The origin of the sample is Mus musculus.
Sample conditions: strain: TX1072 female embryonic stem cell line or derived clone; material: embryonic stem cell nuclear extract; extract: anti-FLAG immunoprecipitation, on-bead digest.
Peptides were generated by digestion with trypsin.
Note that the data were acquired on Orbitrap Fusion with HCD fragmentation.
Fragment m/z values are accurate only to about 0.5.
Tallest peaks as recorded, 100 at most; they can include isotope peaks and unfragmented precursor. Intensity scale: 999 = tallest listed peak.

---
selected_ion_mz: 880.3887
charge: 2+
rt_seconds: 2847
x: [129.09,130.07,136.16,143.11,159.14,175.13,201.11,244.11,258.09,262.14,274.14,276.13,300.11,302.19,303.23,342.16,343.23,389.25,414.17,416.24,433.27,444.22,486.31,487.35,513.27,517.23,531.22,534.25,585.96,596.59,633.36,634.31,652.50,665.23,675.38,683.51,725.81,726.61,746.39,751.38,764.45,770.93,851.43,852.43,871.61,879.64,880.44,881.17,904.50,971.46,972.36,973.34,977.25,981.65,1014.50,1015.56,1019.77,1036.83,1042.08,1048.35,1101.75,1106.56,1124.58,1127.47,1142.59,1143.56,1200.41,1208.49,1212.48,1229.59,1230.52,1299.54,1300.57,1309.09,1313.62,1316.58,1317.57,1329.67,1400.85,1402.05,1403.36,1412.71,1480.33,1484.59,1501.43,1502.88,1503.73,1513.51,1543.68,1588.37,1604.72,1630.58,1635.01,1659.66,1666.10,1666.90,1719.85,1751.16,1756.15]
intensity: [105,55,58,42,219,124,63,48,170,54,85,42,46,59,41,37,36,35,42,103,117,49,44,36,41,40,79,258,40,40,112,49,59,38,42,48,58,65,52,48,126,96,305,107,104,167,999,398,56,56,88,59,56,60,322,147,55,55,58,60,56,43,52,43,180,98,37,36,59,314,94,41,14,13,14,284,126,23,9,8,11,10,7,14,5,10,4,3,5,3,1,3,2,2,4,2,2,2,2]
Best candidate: AADWSSQYSMVTGNSR [almost certain, 99%]
Mass error: -0.2 ppm
Cleavages seen: 13 of 15
From protein: Leukocyte receptor cluster member 8 homolog (Leng8, Q8CBY3)
Location: 10-25
Species: Mus musculus
Order not shown by the fragments: G13-N14
Peak annotations:
imm Y 136.16
b(2) 143.11
imm W 159.14
y(1) 175.13
y(2)-H2O 244.11
b(3) 258.09
y(2) 262.14
a(4) or y(4)-NH3 416.24
y(4) 433.27
b(4) 444.22
b(5)-H2O 513.27
y(5)-NH3 517.23
b(5) 531.22
y(5) 534.25
y(6) 633.36
y(6)+i 634.31
y(7) 764.45
y(8) 851.43
y(8)+i 852.43
p-H2O²⁺ 871.61
y(9) 1014.50
y(9)+i 1015.56
y(10)-H2O 1124.58
b(10) 1127.47
y(10) 1142.59
y(10)+i 1143.56
b(11)-H2O 1208.49
y(11)-NH3 1212.48
y(11) 1229.59
y(11)+i 1230.52
y(12) 1316.58
y(12)+i 1317.57
y(13)-H2O 1484.59
y(13) 1502.88
y(13)+i 1503.73